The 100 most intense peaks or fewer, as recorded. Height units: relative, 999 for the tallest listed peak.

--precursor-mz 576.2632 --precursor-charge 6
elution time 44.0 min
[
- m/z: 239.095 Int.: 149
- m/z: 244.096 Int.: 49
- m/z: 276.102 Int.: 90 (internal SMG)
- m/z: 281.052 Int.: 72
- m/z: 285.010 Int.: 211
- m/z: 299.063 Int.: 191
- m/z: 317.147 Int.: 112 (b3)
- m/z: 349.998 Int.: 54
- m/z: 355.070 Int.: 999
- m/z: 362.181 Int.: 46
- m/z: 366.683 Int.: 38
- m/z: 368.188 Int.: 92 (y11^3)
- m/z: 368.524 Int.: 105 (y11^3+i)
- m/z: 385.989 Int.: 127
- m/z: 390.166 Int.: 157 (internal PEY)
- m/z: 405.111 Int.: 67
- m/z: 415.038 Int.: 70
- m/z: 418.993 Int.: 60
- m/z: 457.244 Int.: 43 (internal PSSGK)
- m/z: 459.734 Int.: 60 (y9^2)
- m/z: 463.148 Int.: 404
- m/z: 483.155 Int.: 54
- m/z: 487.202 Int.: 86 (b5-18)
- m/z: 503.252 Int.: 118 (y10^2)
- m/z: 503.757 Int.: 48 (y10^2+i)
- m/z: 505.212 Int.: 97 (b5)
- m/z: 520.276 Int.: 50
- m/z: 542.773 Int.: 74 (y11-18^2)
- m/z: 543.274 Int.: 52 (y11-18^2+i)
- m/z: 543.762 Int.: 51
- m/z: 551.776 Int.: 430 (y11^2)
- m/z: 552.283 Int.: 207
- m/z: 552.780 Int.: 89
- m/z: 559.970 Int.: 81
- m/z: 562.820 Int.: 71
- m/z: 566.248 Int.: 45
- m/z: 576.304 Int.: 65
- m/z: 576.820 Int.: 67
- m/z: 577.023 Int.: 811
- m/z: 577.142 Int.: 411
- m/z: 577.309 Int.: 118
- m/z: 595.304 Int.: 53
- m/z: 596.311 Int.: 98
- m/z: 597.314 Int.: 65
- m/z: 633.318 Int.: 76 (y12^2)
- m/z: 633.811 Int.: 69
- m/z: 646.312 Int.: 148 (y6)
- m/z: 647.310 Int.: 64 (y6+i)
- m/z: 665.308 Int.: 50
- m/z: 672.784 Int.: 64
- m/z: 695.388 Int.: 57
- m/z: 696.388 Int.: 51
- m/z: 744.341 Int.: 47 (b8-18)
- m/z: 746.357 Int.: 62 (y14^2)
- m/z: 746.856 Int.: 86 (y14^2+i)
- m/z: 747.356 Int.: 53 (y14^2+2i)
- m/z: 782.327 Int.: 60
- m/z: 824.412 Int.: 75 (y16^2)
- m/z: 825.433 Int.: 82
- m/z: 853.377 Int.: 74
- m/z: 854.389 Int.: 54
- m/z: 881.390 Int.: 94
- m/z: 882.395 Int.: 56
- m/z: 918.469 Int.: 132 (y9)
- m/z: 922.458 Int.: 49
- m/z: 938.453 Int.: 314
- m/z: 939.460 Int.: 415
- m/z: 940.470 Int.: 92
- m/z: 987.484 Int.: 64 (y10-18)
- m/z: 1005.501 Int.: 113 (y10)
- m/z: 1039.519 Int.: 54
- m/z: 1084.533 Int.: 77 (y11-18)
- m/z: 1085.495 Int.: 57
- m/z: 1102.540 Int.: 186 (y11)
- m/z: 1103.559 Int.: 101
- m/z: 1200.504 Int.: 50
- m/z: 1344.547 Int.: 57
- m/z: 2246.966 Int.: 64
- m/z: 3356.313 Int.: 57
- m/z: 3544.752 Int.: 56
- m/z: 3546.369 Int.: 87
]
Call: TQSMGLGSDGFTDSHHFGVPEYPSSGKTSSHSK, 90%
PTMs: none | Molecular formula: C147H218N42O53S | Monoisotopic mass: 3451.5375 Da | Precursor mass error: -0.6 ppm | Bonds covered: 9 of 32 | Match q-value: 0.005 | Residues the ladder does not order: T1-S3, M4-G5, L6-F17, G18-V19, P20-E21, S25-K27, T28-K33

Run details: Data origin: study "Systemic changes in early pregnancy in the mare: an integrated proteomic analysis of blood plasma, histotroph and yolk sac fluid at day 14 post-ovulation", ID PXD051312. The sample originates from Equus caballus. The sample: health: non-pregnant; time: day 14 post-ovulation. Proteins were subjected to digestion with trypsin. Precursor fragmentation: HCD.